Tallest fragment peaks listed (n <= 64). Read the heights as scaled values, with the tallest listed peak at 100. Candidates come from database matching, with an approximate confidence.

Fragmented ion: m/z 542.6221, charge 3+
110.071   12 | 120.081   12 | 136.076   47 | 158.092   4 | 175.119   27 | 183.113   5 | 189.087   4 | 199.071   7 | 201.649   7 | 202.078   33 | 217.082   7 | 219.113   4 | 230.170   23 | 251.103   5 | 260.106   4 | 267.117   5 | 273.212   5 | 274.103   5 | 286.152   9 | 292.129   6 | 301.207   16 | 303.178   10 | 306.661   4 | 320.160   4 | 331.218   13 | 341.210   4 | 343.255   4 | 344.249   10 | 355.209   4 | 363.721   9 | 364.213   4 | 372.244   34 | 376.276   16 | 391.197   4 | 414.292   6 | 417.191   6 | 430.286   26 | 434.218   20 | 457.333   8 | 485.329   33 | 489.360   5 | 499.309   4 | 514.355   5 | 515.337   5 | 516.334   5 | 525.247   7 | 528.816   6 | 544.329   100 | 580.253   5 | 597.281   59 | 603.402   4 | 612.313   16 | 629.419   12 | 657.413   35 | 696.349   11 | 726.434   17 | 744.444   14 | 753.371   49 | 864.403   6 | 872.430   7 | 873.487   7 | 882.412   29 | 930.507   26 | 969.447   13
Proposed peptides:
1. [+229.1629]-TVNLSEGVYMQR (99%)
Modified residues: a TMT 6/10/11-plex tag on the N-terminus
Calculated monoisotopic mass: 1624.8446 Da
Mass error: -0.1 ppm
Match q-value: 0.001
Order not fixed by the main ion series: none
Fragment ions:
136.076 immonium Y
158.092 y1-NH3
175.119 y1
189.087 int SE-CO
199.071 int SE-H2O
217.082 int SE
230.170 whole tag
260.106 int MQ
274.103 int SEG
286.152 y2-NH3
303.178 y2
320.160 int GVY
331.218 b1
417.191 y3-NH3
430.286 b2
434.218 y3
516.334 a3
544.329 b3
580.253 y4-NH3
597.281 y4
629.419 a4
657.413 b4
696.349 y5
726.434 b5-H2O
744.444 b5
753.371 y6
864.403 y7-H2O
873.487 b6
882.412 y7
930.507 b7
969.447 y8

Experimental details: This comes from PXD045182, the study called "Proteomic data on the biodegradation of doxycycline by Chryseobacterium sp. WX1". The sample was taken from Chryseobacterium sp. P567. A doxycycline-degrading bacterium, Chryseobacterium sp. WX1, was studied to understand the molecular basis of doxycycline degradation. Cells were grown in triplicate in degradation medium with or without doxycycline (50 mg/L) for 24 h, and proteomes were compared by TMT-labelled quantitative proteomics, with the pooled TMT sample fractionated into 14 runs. Experimental condition: strain: WX1; material: cells; time: 24 h; medium: doxycycline degradation medium. Proteolysis: trypsin. Fragmentation was carried out by HCD, with Orbitrap Exploris 480 as the instrument.